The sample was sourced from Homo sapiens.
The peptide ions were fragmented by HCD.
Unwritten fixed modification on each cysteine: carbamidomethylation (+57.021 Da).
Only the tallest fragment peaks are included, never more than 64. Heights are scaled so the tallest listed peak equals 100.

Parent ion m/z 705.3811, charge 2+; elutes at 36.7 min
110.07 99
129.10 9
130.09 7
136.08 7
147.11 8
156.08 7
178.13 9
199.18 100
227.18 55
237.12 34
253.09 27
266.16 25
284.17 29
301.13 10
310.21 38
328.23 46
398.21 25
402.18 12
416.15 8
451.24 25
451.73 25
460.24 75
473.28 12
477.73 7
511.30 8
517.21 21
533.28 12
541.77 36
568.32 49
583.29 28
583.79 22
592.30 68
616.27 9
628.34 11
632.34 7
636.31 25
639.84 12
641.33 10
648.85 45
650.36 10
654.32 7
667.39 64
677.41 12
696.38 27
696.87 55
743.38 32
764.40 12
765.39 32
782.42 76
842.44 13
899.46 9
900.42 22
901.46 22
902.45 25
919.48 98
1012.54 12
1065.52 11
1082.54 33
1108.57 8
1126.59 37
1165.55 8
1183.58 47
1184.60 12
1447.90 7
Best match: ILTYHDVGLNHK
Probability correct: 0.99
Theoretical neutral mass: 1408.7463 Da | Intensity explained: 90% | Bond coverage: 11 of 11 | From protein: Protein NDRG4 (NDRG4, Q9ULP0) | Position in protein: 33-44 | Protein's organism: Homo sapiens
Ion assignments: 147.11 y1, 284.17 y2, 398.21 y3, 511.30 y4, 568.32 y5, 667.39 y6, 782.42 y7, 919.48 y8, 460.24 y8 2+, 1082.54 y9, 541.77 y9 2+, 1183.58 y10, 592.30 y10 2+, 648.85 y11 2+, 227.18 b2, 328.23 b3, 628.34 b5, 743.38 b6, 842.44 b7, 899.46 b8, 1012.54 b9, 1126.59 b10, 632.34 b11 2+, 129.10 y1-H2O, 130.09 y1-NH3, 266.16 y2-H2O, 650.36 y6-NH3, 764.40 y7-H2O, 765.39 y7-NH3, 901.46 y8-H2O, 902.45 y8-NH3, 451.24 y8-H2O 2+, 451.73 y8-NH3 2+, 1065.52 y9-NH3, 583.29 y10-H2O 2+, 583.79 y10-NH3 2+, 639.84 y11-H2O 2+, 310.21 b3-H2O, 473.28 b4-H2O, 1108.57 b10-H2O, 199.18 a2, 696.38 prec-H2O 2+, 696.87 prec-NH3 2+, 253.09 internal-HD, 301.13 internal-YH, 402.18 internal-TYH, 416.15 internal-YHD, 517.21 internal-TYHD, 110.07 H immonium, 136.08 Y immonium